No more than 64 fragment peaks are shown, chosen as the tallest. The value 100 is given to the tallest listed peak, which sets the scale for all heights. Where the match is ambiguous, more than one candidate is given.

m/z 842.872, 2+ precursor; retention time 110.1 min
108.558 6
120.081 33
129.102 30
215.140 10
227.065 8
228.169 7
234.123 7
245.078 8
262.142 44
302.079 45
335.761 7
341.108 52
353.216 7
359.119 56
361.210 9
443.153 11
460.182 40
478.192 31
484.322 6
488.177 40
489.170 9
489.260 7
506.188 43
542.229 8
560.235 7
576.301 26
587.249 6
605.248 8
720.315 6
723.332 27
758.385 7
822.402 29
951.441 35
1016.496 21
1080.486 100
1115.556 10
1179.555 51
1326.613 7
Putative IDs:
- EDNFVEEVM(ox)SQVKD (0.99)
Mods: oxidation on M9 | Matched intensity: 75% | Organism: Liquorilactobacillus hordei | Measured neutral mass: 1683.729 Da
Marked peaks: 120.081 (immonium F), 227.065 (b_2-18), 228.169 (int(VK)), 245.078 (b_2), 262.142 (y_2), 341.108 (b_3-18), 359.119 (b_3), 361.210 (y_3), 478.192 (a_4), 488.177 (b_4-18), 489.170 (b_4-17), 489.260 (y_4), 506.188 (b_4), 576.301 (y_5), 587.249 (b_5-18), 605.248 (b_5), 723.332 (y_6), 822.402 (y_7), 951.441 (y_8), 1080.486 (y_9), 1115.556 (y_10-64), 1179.555 (y_10), 1326.613 (y_11)

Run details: Cultures TCA-precipitated, acetone washed, urea lysis with glass-bead disruption, DTT reduction, chloroacetamide alkylation, trypsin digestion, C18 desalting; nanoLC C18 120 min gradient on Q Exactive HF, data-dependent HCD, label-free. Sample conditions: organism: Liquorilactobacillus hordei; strain: TMW 1.1822; material: whole culture cells; treatment: none (single culture); time: 10 hour; medium: water kefir medium. The proteins had been digested by trypsin. Peptides were fragmented with HCD and the spectra were recorded on Q Exactive HF.